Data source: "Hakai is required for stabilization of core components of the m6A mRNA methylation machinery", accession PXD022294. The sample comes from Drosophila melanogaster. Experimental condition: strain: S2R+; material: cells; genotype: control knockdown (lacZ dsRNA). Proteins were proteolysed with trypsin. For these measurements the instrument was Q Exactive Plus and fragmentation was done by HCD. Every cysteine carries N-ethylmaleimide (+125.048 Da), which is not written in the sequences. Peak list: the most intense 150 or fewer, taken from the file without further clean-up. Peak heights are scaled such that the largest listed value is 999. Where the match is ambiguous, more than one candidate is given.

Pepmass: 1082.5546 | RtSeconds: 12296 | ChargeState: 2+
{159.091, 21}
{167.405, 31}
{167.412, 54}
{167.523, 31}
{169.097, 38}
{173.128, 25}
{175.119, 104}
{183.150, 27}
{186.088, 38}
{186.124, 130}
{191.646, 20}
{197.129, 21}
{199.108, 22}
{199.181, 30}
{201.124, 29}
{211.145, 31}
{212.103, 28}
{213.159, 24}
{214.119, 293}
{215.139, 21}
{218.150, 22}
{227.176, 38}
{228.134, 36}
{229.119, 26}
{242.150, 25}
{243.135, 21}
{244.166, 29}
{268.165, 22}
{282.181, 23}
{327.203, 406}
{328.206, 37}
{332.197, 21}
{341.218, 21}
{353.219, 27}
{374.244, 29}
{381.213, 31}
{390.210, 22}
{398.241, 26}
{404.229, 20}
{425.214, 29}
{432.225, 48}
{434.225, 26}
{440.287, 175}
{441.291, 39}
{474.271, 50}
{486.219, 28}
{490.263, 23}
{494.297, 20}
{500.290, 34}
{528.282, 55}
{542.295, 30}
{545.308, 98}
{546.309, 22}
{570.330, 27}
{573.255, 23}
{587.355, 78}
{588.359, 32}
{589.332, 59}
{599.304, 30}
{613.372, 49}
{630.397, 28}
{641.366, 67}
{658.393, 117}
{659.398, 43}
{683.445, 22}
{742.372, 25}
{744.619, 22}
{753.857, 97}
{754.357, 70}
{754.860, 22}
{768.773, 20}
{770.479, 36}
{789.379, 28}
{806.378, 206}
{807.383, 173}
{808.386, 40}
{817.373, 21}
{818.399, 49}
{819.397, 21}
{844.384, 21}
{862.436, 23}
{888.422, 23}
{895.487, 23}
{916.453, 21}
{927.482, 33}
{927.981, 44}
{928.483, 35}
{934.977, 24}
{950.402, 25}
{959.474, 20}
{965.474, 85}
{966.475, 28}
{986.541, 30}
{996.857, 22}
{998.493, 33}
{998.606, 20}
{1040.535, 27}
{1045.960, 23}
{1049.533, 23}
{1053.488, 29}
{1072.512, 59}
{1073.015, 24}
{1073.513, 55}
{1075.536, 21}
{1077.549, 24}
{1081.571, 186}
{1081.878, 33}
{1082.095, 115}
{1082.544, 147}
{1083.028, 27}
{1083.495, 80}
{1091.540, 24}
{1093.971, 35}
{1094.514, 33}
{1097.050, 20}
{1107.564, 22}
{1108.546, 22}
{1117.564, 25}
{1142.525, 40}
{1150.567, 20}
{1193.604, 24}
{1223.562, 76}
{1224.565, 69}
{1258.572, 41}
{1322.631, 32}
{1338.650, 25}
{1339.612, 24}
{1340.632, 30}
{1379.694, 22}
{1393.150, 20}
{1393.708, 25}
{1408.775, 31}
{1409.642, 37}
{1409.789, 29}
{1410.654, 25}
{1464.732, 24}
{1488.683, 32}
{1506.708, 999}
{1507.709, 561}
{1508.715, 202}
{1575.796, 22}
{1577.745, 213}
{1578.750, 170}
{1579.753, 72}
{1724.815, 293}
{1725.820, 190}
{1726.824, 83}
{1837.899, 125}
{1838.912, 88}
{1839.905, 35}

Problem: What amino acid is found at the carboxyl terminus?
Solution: Arginine (R).

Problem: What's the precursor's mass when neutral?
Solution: Neutral mass: 2163.095 Da; formula: (m/z − 1.00728) × 2.

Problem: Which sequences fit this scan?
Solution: NVIIFAPSVEEFGGDVSVER
Confidence: 0.99

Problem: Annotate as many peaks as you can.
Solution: 169.097 = int AP, 175.119 = y1, 186.124 = a2, 199.181 = int II-28, 201.124 = int VE-28, 213.159 = int VI, 214.119 = b2, 227.176 = int II, 229.119 = int VE, 327.203 = b3, 328.206 = b3+i, 332.197 = int IFA, 374.244 = int IIF, 440.287 = b4, 441.291 = b4+i, 490.263 = y4, 570.330 = b5-17, 587.355 = b5, 588.359 = b5+i, 589.332 = y5, 630.397 = a6, 641.366 = b6-17, 658.393 = b6, 659.398 = b6+i, 753.857 = y14^2, 754.357 = y14^2+i, 754.860 = y14^2+2i, 789.379 = y15^2, 818.399 = y8, 819.397 = y8+i, 965.474 = y9, 966.475 = y9+i, 1082.544 = prec^2, 1094.514 = y10, 1223.562 = y11, 1224.565 = y11+i, 1322.631 = y12, 1506.708 = y14, 1507.709 = y14+i, 1508.715 = y14+2i, 1577.745 = y15, 1578.750 = y15+i, 1579.753 = y15+2i, 1724.815 = y16, 1725.820 = y16+i, 1726.824 = y16+2i, 1837.899 = y17, 1838.912 = y17+i, 1839.905 = y17+2i

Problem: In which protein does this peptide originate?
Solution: Dolichyl-diphosphooligosaccharide--protein glycosyltransferase 48 kDa subunit (Ost48, Q24319), residues 75 to 94.

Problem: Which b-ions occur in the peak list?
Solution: b2, b3, b4, b5 and b6.